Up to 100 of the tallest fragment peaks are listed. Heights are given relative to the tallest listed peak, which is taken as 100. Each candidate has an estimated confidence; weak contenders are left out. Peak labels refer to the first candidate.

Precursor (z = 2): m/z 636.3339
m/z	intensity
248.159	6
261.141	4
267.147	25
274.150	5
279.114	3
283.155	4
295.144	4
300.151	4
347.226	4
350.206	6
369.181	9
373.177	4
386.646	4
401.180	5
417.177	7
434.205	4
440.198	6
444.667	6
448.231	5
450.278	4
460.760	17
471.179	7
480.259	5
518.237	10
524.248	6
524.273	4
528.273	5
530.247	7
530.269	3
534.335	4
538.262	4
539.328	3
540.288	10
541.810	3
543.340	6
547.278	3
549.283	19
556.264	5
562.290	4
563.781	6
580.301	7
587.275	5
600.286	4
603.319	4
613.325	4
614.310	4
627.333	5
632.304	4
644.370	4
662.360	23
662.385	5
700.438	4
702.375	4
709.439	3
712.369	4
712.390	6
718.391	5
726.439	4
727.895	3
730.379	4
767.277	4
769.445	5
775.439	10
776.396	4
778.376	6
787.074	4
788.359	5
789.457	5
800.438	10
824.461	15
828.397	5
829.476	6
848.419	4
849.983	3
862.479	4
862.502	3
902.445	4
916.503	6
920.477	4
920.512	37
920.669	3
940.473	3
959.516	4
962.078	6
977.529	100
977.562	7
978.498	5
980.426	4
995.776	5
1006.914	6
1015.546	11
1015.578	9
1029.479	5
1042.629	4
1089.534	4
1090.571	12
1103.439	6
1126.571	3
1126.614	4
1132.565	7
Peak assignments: nothing assigned
Rank 1: unassigned

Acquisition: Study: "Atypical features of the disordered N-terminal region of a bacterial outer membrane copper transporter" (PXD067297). Derived from Caulobacter vibrioides NA1000. Conditions of this sample: strain: NA1000; medium: PYE. Proteins were proteolysed with trypsin. Mass spectrometer: timsTOF Pro.